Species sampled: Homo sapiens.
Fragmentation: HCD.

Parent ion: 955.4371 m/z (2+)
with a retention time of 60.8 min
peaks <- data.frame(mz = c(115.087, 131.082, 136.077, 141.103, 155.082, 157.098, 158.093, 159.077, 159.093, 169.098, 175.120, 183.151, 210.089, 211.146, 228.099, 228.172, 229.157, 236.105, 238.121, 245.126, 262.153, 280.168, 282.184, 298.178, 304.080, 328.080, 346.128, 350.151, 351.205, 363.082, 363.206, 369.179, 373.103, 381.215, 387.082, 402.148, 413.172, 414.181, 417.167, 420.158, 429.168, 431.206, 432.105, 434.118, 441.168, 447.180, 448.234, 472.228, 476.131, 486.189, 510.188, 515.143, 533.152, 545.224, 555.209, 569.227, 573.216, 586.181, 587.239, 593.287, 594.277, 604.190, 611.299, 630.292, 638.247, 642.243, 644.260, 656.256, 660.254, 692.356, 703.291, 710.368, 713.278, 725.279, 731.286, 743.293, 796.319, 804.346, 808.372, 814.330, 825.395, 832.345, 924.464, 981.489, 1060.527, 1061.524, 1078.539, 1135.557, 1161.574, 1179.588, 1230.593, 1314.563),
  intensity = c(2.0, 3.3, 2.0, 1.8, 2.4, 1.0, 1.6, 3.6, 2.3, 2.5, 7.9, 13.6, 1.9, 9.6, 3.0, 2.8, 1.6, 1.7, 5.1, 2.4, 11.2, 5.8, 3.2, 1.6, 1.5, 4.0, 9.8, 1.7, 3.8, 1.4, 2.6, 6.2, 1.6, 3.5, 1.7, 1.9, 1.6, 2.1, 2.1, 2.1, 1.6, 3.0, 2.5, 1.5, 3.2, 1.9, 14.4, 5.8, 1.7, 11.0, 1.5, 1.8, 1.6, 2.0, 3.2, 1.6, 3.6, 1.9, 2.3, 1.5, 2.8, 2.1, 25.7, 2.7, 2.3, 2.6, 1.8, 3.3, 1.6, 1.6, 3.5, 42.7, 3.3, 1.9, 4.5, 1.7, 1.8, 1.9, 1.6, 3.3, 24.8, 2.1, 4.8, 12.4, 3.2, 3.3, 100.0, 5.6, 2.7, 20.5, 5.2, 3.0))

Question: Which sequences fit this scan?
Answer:
1) [Acetyl]-SC[Carbamidomethyl]APLC[Carbamidomethyl]TPGVDVYWSR (prob. 0.99)

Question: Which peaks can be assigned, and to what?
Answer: immonium Y 136.077, int(AP-CO) 141.103, int(PG) 155.082, int(GV) 157.098, y1-NH3 158.093, immonium W 159.093, int(AP) 169.098, y1 175.120, int(PL-CO) 183.151, int(PL) 211.146, y2-NH3 245.126, y2 262.153, int(APL) 282.184, int(YW) 350.151, int(PGVD) 369.179, y3-NH3 431.206, y3 448.234, int(PLC[Carbamidomethyl]T) 472.228, y4-H2O 593.287, y4-NH3 594.277, y4 611.299, y5-H2O 692.356, a6 703.291, y5 710.368, b6-H2O 713.278, b6 731.286, a7 804.346, y6-NH3 808.372, b7-H2O 814.330, y6 825.395, b7 832.345, y7 924.464, y8 981.489, y9-H2O 1060.527, y9-H2O M+1 1061.524, y9 1078.539, y10-H2O 1161.574, y10 1179.588

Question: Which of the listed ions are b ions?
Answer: b6 and b7.

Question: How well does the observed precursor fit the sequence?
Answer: Calc. m/z 955.4322, error +5.1 ppm.

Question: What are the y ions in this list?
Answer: y1, y2, y3, y4, y5, y6, y7, y8, y9 and y10.